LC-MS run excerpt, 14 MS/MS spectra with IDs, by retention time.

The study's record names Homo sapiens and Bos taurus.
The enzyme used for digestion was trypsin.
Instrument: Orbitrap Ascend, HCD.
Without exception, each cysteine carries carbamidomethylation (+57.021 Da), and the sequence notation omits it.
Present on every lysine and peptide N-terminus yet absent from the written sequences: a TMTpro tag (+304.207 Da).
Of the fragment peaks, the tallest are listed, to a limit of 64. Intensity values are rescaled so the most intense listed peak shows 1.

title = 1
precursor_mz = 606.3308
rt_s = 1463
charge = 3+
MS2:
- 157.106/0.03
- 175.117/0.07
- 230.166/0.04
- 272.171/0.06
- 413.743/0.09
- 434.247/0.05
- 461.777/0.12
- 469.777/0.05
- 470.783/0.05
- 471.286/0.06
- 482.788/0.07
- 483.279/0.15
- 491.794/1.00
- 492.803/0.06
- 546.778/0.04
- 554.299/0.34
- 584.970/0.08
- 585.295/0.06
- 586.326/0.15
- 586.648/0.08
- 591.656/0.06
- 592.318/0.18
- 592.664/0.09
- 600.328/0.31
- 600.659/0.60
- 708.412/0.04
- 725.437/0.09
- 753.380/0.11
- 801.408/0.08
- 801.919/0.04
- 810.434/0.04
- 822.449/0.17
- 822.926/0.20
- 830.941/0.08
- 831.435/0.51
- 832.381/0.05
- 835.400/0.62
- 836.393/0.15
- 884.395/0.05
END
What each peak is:
- 175.117: y1 +R
- 272.171: y2 +P
- 725.437: y6
- 491.794: y8 2+ +TR
- 434.247: b1 +E
- 592.318: b3 +SA
- 835.400: b6 +GAD
- 546.778: b8 2+ +TR
- 157.106: y1-H2O
- 708.412: y6-NH3
- 482.788: y8-H2O 2+
- 483.279: y8-NH3 2+
- 600.328: p-H2O 3+
- 600.659: p-NH3 3+
Peptide candidates:
- ESAGADTRPTVRPR [fairly high, 90%]
Mods: only the fixed ones; Theoretical neutral mass: 1815.9876 Da; Intensity explained: 54%

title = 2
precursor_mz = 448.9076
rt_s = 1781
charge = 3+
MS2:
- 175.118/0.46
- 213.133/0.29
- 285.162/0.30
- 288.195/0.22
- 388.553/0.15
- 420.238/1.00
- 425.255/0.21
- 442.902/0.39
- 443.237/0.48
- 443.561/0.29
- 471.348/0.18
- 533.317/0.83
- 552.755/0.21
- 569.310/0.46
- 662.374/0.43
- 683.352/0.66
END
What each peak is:
- 175.118: y1 +R
- 288.195: y2 +I
- 425.255: y3 +H
- 213.133: y3 2+
- 569.310: y5 +GS
- 285.162: y5 2+
- 683.352: y6 +N
- 420.238: b1 +D
- 533.317: b2 +L
- 662.374: b3 +E
- 442.902: p-H2O 3+
- 443.237: p-NH3 3+
Peptide candidates:
- DLENGSHIR [high, 99%]
Mods: only the fixed ones; Theoretical neutral mass: 1343.7118 Da; Intensity explained: 87%

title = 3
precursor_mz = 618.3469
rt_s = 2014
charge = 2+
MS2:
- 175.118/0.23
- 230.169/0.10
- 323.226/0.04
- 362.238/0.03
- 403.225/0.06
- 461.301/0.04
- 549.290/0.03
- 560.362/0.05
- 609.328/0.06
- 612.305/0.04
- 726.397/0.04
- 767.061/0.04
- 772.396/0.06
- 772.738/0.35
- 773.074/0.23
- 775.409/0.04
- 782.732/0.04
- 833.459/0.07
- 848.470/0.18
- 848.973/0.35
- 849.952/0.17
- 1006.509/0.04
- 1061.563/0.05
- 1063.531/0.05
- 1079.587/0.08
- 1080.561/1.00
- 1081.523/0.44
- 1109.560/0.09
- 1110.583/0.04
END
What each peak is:
- 175.118: y1 +R
- 403.225: y3 +VE
- 362.238: b1 +G
- 461.301: b2 +V
- 560.362: b3 +V
- 833.459: b6 +SGE
- 1061.563: b8 +VE
- 609.328: p-H2O 2+
Peptide candidates:
- GVVSGEVER [fairly high, 90%]
Mods: only the fixed ones; Theoretical neutral mass: 1234.6842 Da; Intensity explained: 15%

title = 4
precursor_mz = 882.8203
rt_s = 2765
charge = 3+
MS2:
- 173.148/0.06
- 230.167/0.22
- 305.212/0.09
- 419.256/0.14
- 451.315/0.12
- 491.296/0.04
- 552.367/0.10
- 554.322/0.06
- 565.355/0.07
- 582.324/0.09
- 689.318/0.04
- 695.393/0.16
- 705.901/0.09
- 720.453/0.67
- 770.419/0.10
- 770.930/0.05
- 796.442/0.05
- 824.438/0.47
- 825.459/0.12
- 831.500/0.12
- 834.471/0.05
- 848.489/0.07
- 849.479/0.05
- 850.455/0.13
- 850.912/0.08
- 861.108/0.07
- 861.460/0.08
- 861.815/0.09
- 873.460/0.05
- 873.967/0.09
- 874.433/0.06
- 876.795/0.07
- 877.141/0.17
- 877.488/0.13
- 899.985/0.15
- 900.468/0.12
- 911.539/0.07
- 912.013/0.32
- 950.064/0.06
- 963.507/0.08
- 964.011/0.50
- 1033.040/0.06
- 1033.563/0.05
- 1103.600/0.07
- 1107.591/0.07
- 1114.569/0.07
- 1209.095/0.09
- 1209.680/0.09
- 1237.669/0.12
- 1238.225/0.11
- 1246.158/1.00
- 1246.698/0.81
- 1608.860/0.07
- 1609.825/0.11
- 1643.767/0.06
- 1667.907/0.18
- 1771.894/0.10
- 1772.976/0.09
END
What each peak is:
- 451.315: y1 +K
- 552.367: y2 +T
- 720.453: y4 +PA
- 912.013: y11 2+
- 419.256: b1 +N
- 582.324: b2 +Y
- 695.393: b3 +L
- 824.438: b4 +E
- 850.455: b9 2+
- 899.985: b10 2+ +V
- 964.011: b11 2+ +Q
- 831.500: y5-NH3
- 554.322: a2
- 877.141: p-NH3 3+
- 305.212: intact tag
Peptide candidates:
- NYLEPGKECVQPATK [high, 99%]
Mods: only the fixed ones; Theoretical neutral mass: 2645.4669 Da; Intensity explained: 39%

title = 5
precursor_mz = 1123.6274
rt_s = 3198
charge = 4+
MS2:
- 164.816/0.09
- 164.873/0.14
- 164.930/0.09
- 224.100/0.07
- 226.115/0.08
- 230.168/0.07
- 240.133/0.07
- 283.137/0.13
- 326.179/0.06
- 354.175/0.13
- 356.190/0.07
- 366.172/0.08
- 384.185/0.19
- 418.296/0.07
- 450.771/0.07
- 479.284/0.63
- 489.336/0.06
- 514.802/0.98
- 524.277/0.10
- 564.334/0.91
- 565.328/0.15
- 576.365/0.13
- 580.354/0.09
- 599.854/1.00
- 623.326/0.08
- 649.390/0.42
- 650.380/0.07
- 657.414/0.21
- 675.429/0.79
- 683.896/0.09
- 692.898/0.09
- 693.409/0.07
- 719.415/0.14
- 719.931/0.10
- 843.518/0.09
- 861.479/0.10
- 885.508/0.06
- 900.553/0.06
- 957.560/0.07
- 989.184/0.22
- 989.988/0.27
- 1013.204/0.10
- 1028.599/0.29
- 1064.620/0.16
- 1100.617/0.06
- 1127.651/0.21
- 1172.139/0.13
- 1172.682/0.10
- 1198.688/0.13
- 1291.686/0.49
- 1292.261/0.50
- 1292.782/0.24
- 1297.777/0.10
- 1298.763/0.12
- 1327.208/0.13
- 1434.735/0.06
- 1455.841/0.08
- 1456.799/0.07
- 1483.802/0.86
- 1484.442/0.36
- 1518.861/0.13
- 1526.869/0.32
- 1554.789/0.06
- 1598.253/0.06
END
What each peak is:
- 580.354: y2 +EK
- 1064.620: y11 2+
- 861.479: y17 3+
- 1518.861: y23 2+
- 418.296: b1 +L
- 489.336: b2 +A
- 576.365: b3 +S
- 675.429: b4 +V
- 843.518: b6 +PA
- 900.553: b7 +G
- 957.560: b8 +G
- 1028.599: b9 +A
- 1127.651: b10 +V
- 1198.688: b11 +A
- 1297.777: b12 +V
- 1455.841: b14 +SA
- 1526.869: b15 +A
- 657.414: b4-H2O
- 226.115: internal PAG
- 240.133: internal AAP
- 283.137: internal PAGG
- 354.175: internal PAGGA
- 384.185: internal PGSAA
Peptide candidates:
- LASVPAGGAVAVSAAPGSAAPAAGSAPAAAEEKKDEK [fairly high, 90%]
Mods: only the fixed ones; Theoretical neutral mass: 4490.5127 Da; Intensity explained: 28%

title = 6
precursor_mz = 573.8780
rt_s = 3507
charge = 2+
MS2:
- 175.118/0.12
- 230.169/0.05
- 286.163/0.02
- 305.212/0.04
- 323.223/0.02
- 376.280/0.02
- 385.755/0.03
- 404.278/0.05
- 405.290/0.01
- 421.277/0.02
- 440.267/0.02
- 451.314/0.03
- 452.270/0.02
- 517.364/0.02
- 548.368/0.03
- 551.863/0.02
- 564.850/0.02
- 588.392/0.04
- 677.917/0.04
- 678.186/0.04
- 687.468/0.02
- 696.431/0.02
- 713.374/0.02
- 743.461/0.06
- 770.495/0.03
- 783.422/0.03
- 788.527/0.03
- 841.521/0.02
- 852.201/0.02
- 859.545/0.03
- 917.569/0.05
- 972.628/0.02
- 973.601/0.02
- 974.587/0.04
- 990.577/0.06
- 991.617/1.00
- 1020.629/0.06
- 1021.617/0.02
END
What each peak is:
- 175.118: y1 +R
- 743.461: y7
- 404.278: b1 +V
- 517.364: b2 +L
- 588.392: b3 +A
- 687.468: b4 +V
- 788.527: b5 +T
- 859.545: b6 +A
- 972.628: b7 +I
- 770.495: b5-H2O
- 376.280: a1
- 305.212: intact tag
Peptide candidates:
- VLAVTAIR [fairly high, 90%]
Mods: only the fixed ones; Theoretical neutral mass: 1145.7457 Da; Intensity explained: 22%

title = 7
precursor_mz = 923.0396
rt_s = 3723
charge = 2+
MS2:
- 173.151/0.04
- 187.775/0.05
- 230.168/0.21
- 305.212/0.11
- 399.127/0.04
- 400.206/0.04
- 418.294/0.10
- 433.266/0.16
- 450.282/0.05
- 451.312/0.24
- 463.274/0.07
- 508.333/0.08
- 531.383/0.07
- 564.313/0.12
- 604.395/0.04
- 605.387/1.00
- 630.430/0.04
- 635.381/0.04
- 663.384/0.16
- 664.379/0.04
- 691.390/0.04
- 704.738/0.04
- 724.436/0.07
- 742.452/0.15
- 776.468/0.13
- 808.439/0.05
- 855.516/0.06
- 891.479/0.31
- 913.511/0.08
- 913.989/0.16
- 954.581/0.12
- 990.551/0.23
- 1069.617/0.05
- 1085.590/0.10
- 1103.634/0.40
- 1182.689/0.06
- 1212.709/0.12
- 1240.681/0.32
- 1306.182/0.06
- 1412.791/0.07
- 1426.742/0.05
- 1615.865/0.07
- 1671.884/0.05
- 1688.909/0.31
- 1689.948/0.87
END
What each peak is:
- 451.312: y1 +K
- 508.333: y2 +G
- 605.387: y3 +P
- 742.452: y4 +H
- 855.516: y5 +L
- 954.581: y6 +V
- 1069.617: y7 +D
- 1182.689: y8 +I
- 1412.791: y10 +MV
- 433.266: b1 +Q
- 564.313: b2 +M
- 663.384: b3 +V
- 776.468: b4 +I
- 891.479: b5 +D
- 990.551: b6 +V
- 1103.634: b7 +L
- 1240.681: b8 +H
- 724.436: y4-H2O
- 635.381: a3
- 305.212: intact tag
Peptide candidates:
- QMVIDVLHPGK [high, 99%]
Mods: only the fixed ones; Theoretical neutral mass: 1844.0839 Da; Intensity explained: 58%

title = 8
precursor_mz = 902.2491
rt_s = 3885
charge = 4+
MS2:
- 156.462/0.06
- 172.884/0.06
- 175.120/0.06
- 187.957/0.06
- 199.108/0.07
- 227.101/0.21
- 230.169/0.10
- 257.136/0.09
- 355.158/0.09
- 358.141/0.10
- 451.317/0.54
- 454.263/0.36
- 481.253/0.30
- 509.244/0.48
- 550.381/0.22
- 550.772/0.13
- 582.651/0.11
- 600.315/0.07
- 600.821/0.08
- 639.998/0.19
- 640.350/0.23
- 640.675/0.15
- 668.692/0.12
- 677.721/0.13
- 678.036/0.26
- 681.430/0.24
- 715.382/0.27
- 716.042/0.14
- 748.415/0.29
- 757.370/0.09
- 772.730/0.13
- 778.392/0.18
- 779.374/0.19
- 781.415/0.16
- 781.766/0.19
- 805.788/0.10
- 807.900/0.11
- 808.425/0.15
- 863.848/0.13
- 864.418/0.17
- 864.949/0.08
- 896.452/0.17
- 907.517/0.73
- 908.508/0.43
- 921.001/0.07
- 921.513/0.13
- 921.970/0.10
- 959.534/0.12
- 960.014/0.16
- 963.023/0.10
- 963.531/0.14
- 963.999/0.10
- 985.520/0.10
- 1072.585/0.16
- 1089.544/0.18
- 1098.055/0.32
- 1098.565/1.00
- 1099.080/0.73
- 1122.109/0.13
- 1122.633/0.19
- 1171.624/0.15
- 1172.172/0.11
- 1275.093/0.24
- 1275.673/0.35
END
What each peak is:
- 451.317: y1 +K
- 550.381: y2 +V
- 681.430: y3 +M
- 907.517: y5 +PE
- 454.263: y5 2+
- 550.772: b7 2+
- 600.315: b8 2+ +V
- 582.651: b10 3+ +NK
- 639.998: b12 3+ +GD
- 1072.585: b14 2+ +IL
- 715.382: b14 3+
- 1122.109: b15 2+ +V
- 748.415: b15 3+
- 864.949: b10-NH3 2+
- 355.158: internal QPE
- 358.141: internal PEM
- 600.821: b8 2+ isotope
Peptide candidates:
- TAHLDEEVNKGDILVVATGQPEMVK [fairly high, 90%]
Mods: only the fixed ones; Theoretical neutral mass: 3604.9956 Da; Intensity explained: 30%

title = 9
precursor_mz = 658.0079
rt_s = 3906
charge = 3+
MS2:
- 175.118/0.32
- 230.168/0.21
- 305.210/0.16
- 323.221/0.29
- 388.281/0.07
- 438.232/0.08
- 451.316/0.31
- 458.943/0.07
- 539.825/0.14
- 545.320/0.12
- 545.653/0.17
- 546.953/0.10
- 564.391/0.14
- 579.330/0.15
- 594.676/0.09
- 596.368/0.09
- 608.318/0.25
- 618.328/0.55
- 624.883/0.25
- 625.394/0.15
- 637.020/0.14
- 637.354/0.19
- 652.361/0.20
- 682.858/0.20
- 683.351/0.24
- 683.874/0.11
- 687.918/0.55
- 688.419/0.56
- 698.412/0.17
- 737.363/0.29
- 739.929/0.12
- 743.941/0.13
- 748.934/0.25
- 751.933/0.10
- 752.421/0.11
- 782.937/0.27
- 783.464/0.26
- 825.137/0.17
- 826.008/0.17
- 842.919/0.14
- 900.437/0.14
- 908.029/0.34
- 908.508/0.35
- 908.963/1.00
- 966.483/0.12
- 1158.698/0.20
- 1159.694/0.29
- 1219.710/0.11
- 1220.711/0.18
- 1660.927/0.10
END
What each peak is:
- 175.118: y1 +R
- 966.483: y8
- 618.328: y10 2+ +LR
- 682.858: y11 2+ +E
- 608.318: b3 +TSD
- 737.363: b4 +E
- 842.919: b12 2+
Peptide candidates:
- TSDELRDTMSLMIR [fairly high, 90%]
Mods: only the fixed ones; Theoretical neutral mass: 1971.0090 Da; Intensity explained: 17%

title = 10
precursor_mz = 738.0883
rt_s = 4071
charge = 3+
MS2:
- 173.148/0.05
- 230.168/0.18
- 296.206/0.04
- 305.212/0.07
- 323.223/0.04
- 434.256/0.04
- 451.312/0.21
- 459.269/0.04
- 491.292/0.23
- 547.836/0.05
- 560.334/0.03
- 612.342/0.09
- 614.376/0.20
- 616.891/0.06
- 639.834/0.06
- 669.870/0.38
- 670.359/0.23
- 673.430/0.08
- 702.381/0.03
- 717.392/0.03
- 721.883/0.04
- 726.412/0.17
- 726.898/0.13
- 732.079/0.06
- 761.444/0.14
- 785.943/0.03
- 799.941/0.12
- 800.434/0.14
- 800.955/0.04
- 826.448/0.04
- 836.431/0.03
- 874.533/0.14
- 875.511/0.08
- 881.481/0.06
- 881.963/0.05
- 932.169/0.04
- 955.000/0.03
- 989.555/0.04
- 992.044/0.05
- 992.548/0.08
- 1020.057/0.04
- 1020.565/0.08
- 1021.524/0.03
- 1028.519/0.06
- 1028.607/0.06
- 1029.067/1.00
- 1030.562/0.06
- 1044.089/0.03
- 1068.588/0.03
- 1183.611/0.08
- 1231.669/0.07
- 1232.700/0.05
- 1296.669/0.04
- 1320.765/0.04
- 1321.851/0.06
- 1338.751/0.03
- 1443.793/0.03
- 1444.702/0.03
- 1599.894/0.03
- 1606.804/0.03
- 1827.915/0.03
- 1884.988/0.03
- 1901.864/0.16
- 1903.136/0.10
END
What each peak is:
- 451.312: y1 +K
- 614.376: y2 +Y
- 761.444: y3 +F
- 874.533: y4 +L
- 989.555: y5 +D
- 1231.669: y7 +LE
- 434.256: b1 +E
- 491.292: b3 2+ +KD
- 547.836: b4 2+ +L
- 1338.751: b6 +ED
- 669.870: b6 2+
- 726.412: b7 2+ +L
- 799.941: b8 2+ +F
- 881.481: b9 2+ +Y
- 717.392: b7-H2O 2+
- 732.079: p-H2O 3+
- 305.212: intact tag
Peptide candidates:
- EKDLEDLFYK [high, 99%]
Mods: only the fixed ones; Theoretical neutral mass: 2211.2609 Da; Intensity explained: 35%

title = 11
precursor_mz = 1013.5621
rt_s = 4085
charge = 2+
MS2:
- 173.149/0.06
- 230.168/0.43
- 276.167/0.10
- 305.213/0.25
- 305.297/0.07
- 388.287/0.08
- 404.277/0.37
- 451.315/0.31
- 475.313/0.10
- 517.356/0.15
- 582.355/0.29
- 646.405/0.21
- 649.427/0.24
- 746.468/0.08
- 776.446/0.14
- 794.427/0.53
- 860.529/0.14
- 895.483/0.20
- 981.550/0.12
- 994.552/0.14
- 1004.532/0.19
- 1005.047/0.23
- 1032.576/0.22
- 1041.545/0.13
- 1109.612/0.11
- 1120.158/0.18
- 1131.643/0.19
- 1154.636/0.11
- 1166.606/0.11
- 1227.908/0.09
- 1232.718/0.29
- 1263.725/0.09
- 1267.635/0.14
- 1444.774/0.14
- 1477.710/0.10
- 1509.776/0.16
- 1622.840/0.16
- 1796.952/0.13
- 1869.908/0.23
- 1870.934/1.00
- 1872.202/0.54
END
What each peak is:
- 451.315: y1 +K
- 582.355: y2 +M
- 794.427: y4 +PD
- 895.483: y5 +T
- 994.552: y6 +V
- 1166.606: y8 +GD
- 1267.635: y9 +T
- 1509.776: y11 +EL
- 1622.840: y12 +I
- 404.277: b1 +V
- 517.356: b2 +I
- 646.405: b3 +E
- 860.529: b5 +LT
- 1032.576: b7 +GD
- 1131.643: b8 +V
- 1232.718: b9 +T
- 1444.774: b11 +PD
- 1005.047: p-NH3 2+
- 305.213: intact tag
Peptide candidates:
- VIELTGDVTPDMK [high, 99%]
Mods: only the fixed ones; Theoretical neutral mass: 2025.1313 Da; Intensity explained: 50%

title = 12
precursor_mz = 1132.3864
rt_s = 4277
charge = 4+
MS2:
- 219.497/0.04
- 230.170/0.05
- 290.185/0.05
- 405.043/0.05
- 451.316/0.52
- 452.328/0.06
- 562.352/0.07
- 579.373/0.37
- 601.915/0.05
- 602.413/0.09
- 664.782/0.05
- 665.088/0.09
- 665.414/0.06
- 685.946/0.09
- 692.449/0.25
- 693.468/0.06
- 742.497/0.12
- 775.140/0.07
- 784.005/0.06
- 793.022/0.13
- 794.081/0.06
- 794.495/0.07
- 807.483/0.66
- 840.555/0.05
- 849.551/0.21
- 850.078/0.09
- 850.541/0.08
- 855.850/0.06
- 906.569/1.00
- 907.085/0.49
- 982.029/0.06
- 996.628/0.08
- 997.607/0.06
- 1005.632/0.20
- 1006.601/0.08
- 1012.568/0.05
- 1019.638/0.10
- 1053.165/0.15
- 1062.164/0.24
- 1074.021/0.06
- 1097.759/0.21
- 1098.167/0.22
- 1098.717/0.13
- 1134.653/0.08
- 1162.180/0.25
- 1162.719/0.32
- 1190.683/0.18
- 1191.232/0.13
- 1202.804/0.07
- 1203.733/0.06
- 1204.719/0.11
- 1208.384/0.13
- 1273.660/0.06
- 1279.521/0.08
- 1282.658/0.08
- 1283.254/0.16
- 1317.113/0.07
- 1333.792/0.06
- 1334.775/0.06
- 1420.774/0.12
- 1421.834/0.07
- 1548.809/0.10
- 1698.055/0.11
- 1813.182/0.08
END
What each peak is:
- 451.316: y1 +K
- 579.373: y2 +Q
- 290.185: y2 2+
- 692.449: y3 +L
- 807.483: y4 +D
- 906.569: y5 +V
- 1019.638: y6 +L
- 1204.719: y8 +AN
- 1420.774: y10 +SE
- 982.029: y16 2+
- 1202.804: b5
- 601.915: b5 2+
- 685.946: b7 2+ +PA
- 742.497: b8 2+ +L
- 793.022: b9 2+ +T
- 849.551: b10 2+ +I
- 1005.632: b13 2+ +NPT
- 1062.164: b14 2+ +I
- 775.140: b16 3+ +AE
- 1012.568: b24 3+
- 562.352: y2-NH3
- 784.005: b9-H2O 2+
- 840.555: b10-H2O 2+
- 996.628: b13-H2O 2+
- 1053.165: b14-H2O 2+
Peptide candidates:
- RKPVLPALTINPTIAEGPSPTSEGASEANLVDLQK [fairly high, 90%]
Mods: only the fixed ones; Theoretical neutral mass: 4525.5577 Da; Intensity explained: 54%

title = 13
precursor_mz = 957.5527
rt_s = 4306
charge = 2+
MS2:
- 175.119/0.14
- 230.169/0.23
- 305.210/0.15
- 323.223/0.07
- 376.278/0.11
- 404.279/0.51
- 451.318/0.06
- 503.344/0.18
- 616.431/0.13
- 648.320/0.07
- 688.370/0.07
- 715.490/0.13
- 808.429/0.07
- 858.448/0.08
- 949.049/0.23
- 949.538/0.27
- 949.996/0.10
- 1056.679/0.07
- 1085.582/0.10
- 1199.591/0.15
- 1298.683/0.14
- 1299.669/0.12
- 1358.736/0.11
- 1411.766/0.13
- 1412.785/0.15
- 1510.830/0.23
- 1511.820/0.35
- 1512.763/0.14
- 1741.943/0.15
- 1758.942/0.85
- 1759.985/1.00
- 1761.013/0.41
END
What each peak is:
- 175.119: y1 +R
- 858.448: y7
- 1085.582: y9 +NI
- 1199.591: y10 +N
- 1298.683: y11 +V
- 1411.766: y12 +L
- 1510.830: y13 +V
- 404.279: b1 +V
- 503.344: b2 +V
- 616.431: b3 +L
- 715.490: b4 +V
- 1056.679: b7 +NNI
- 949.049: p-NH3 2+
Peptide candidates:
- VVLVNNILQNAQER [high, 99%]
Mods: only the fixed ones; Theoretical neutral mass: 1913.1019 Da; Intensity explained: 33%

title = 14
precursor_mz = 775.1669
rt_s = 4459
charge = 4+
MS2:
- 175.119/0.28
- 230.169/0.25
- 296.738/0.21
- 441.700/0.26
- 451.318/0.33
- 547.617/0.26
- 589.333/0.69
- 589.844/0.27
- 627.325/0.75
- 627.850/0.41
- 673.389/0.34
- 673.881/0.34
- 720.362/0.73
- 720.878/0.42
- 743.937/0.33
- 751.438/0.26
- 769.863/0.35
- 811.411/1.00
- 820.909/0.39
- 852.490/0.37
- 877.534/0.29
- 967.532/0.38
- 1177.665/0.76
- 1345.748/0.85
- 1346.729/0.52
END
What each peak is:
- 175.119: y1 +R
- 967.532: y8
- 1177.665: y10 +PL
- 589.333: y10 2+
- 1345.748: y12 +PA
- 673.389: y12 2+
- 852.490: b5
- 627.325: b9 2+
- 720.362: b10 2+ +W
- 811.411: b12-H2O 2+
Peptide candidates:
- EPAIHSEGQWVTLPAPLDTINVHLR [fairly high, 90%]
Mods: only the fixed ones; Theoretical neutral mass: 3096.6681 Da; Intensity explained: 56%